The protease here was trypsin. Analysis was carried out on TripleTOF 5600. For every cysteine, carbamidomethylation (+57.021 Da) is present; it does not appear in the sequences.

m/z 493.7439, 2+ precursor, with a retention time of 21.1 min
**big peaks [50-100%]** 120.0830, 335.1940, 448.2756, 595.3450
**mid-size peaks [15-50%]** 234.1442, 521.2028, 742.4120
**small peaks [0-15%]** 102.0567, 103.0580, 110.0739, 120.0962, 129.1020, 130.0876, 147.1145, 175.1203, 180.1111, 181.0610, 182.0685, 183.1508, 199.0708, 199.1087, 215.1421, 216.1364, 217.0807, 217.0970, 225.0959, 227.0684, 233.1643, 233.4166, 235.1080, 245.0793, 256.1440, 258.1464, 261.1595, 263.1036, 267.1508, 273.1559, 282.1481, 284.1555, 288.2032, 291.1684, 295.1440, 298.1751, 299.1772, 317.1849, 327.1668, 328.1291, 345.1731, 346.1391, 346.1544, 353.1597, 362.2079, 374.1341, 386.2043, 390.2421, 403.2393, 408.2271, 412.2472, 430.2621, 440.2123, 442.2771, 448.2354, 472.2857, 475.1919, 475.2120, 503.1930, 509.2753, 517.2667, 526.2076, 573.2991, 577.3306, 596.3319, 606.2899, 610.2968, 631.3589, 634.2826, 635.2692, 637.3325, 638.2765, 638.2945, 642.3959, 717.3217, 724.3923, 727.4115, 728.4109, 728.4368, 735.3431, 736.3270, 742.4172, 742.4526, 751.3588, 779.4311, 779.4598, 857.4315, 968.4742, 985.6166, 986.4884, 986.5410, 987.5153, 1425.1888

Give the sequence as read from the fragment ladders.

The precursor ion (m/z 493.7439, charge 2+) has a neutral mass of 985.473 Da.

y ladder as read from the C-terminus, with water plus a proton (19.018) as the base:
y1 147.1145: +128.0967 = K
y2 234.1442: +87.0297 = S
y3 335.1940: +101.0498 = T
y4 448.2756: +113.0816 = L/I
y5 595.3450: +147.0694 = F
y6 742.4120: +147.0670 = F
y7 857.4315: +115.0195 = D
The gap from the last y ion to the whole peptide (MH+) is 129.05, which corresponds to E

The assignment is EDFFITSK, and calculation gives its mass as 985.476 Da. Telling L from I takes more than these masses.

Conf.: confident
Assignments: a1+ = 102.0567 | immonium F = 120.0830 | y1-H2O+ = 129.1020 | y1-NH3+ = 130.0876 | y1+ = 147.1145 | y2-H2O+ = 216.1364 | a2+ = 217.0807 | b2-H2O+ = 227.0684 | internal-FI-CO = 233.1643 | y2+ = 234.1442 | internal-DF-CO = 235.1080 | b2+ = 245.0793 | internal-FI = 261.1595 | internal-DF = 263.1036 | internal-FF-CO = 267.1508 | internal-FF = 295.1440 | y5++ = 298.1751 | y3-H2O+ = 317.1849 | y3+ = 335.1940 | internal-FIT = 362.2079 | b3-H2O+ = 374.1341 | internal-FFI = 408.2271 | y4-H2O+ = 430.2621 | y4+ = 448.2756 | internal-FFIT = 509.2753 | b4-H2O+ = 521.2028 | y5-H2O+ = 577.3306 | y5+ = 595.3450 | b5-H2O+ = 634.2826 | y6-H2O+ = 724.3923 | b6-H2O+ = 735.3431 | y6+ = 742.4120 | y7+ = 857.4315